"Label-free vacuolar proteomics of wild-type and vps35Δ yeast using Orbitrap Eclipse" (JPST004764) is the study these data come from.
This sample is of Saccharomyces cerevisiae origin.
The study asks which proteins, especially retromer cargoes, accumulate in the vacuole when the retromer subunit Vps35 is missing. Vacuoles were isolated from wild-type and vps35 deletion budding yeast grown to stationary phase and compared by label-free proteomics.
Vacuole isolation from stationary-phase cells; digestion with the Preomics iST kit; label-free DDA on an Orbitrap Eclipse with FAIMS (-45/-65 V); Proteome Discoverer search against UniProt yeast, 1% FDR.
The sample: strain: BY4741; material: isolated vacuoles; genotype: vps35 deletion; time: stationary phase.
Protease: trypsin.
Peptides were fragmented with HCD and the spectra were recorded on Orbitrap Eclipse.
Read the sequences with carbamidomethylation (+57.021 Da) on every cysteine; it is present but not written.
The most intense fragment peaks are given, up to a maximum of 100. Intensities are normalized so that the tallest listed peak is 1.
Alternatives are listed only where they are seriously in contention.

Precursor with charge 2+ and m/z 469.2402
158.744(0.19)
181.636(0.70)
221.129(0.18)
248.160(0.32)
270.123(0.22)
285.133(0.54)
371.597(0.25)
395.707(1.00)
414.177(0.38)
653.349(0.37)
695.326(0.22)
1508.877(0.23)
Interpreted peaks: 248.160 y2 | 653.349 y5 | 395.707 y6^2 | 285.133 b2 | 414.177 b3
Putative IDs:
1) FHEYITK | firm
Molecular formula: C45H64N10O12
Monoisotopic mass: 936.4705 Da
Precursor mass error: -5.0 ppm
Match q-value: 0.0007
Protein match: Vacuolar protein sorting-associated protein 41 (VPS41, P38959)
Residues: 629-635
Observed mass: 936.466 Da
Residues the ladder does not order: Y4-I5, T6-K7